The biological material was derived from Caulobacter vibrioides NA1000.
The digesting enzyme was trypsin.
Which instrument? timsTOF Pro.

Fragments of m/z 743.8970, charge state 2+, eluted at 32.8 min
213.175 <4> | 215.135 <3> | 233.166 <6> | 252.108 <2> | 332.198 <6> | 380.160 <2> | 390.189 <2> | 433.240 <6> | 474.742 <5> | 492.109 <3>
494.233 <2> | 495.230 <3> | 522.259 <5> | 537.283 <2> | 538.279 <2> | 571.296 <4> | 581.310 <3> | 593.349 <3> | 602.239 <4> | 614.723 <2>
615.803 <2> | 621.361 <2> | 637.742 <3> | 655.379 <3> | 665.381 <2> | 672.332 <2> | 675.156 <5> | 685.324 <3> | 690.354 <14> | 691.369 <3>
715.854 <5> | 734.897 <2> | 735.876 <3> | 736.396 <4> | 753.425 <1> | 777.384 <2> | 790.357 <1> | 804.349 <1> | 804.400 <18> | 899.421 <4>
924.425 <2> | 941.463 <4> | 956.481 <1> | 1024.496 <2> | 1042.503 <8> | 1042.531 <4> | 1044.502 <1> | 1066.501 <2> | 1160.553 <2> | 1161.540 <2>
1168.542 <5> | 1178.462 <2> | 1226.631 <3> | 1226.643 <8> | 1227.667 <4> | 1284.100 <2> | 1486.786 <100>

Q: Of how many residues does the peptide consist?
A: 13 residues in total.

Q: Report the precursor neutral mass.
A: With 1.00728 as the proton mass, (m/z − 1.00728) × 2 = 1485.779 Da.

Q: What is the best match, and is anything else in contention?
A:
1) FIAITHNPVTMSR, 99%

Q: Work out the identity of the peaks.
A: 233.166: a2 | 332.198: b3 | 494.233: y4 | 665.381: b6-H2O | 690.354: y6 | 734.897: p-H2O 2+ | 804.400: y7 | 924.425: y8-NH3 | 941.463: y8 | 1024.496: y9-H2O | 1042.503: y9 | 1226.631: y11 | 1486.786: p

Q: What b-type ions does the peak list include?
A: b3.

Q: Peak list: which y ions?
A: y4, y6, y7, y8, y9 and y11.

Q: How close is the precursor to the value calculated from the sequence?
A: Computed m/z 743.8954, giving +2.2 ppm error.

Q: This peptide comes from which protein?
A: Chromosome partition protein Smc (smc, B8GZ28), residues 1104 to 1116.